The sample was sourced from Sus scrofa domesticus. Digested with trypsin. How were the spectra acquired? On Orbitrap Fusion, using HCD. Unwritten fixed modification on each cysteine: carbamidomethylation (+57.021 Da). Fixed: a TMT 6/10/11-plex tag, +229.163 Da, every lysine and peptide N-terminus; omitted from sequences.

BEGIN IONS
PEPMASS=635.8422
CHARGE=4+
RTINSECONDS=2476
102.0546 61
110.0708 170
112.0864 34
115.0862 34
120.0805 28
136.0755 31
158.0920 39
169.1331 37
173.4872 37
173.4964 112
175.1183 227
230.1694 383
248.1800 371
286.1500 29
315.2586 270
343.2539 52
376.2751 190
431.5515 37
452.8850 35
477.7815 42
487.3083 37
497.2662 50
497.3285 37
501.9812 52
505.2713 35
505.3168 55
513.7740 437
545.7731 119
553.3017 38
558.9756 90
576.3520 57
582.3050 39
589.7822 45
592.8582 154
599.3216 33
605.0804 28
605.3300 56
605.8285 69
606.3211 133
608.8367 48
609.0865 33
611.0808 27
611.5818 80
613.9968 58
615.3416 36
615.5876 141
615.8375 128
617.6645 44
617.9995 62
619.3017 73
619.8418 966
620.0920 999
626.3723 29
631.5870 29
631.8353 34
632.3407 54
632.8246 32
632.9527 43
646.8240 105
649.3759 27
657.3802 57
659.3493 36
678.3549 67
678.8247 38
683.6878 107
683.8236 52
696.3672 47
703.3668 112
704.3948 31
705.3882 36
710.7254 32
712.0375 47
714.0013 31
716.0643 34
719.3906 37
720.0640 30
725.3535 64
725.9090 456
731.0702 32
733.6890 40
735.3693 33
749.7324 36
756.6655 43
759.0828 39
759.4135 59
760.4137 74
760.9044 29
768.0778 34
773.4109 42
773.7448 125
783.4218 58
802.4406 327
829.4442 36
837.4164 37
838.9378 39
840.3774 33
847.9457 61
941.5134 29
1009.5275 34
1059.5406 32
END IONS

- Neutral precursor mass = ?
  The calculation (m/z − 1.00728) × 4 returns 2539.340 Da.

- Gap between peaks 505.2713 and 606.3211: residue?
  Observed 101.0498, residue mass 101.0477, matched to threonine (T).

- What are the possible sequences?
  IM(+15.99)AEREDHELLRPVTTTQR
Certainty: 99%

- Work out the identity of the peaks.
  620.09 is parent-CH4SO⁴⁺ 13C; 619.84 is parent-CH4SO⁴⁺; 725.91 is y12²⁺; 230.17 is cleaved tag; 802.44 is y7; 315.26 is a1; 175.12 is y1; 110.07 is imm(H); 592.86 is y10²⁺; 606.32 is y5; 545.77 is b7²⁺; 618.00 is y15³⁺ 13C; 102.05 is imm(E); 847.95 is y14²⁺; 783.42 is y13²⁺; 657.38 is y11²⁺; 343.25 is b1; 617.66 is y15³⁺; 158.09 is y1-NH3; 838.94 is y14-H2O²⁺; 678.82 is b9²⁺; 497.33 is b3-CH4SO; 705.39 is y6; 829.44 is b5-NH3; 452.89 is b9³⁺; 505.27 is y4; 112.09 is imm(R-NH3); 631.84 is parent-NH3⁴⁺ 13C; 735.37 is b10²⁺; 286.15 is y2-NH3; 941.51 is y8-NH3; 631.59 is parent-NH3⁴⁺; 626.37 is b4-CH4SO

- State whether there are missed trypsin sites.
  The sequence shows 1: after R5.